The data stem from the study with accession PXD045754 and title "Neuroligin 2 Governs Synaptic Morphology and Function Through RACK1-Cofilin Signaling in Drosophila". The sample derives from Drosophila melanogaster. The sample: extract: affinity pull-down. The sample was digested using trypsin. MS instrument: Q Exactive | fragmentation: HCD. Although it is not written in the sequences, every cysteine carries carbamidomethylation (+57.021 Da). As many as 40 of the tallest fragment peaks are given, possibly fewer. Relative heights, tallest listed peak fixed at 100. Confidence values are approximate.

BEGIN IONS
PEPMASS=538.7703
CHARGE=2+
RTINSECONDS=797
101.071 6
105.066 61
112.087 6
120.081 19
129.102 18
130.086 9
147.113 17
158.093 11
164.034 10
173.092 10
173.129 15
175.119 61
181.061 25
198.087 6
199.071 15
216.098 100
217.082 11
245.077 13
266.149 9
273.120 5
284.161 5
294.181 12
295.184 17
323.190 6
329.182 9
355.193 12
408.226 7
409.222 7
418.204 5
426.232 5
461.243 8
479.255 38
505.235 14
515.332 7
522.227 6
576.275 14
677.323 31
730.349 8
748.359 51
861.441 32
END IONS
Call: SQIATASQDR
Chance of being right: 0.99
Formula: C42H73N15O18
Precursor mass error: +0.2 ppm
Share of listed intensity explained: 53%
Bonds covered: 7 of 9
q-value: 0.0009
Protein match: Protein SEC13 homolog (Sec13, Q9V3J4)
Residues: 229-238
Organism: Drosophila melanogaster
Residues the ladder does not order: S1-Q2, Q8-D9
Peak annotations: 101.071 [immonium Q], 112.087 [immonium R-NH3], 158.093 [y1-NH3], 173.092 [AT internal], 175.119 [y1], 198.087 [b2-H2O], 199.071 [b2-NH3], 216.098 [b2], 273.120 [y2-NH3], 329.182 [b3], 418.204 [y3], 505.235 [y4], 576.275 [y5], 677.323 [y6], 730.349 [y7-H2O], 748.359 [y7], 861.441 [y8]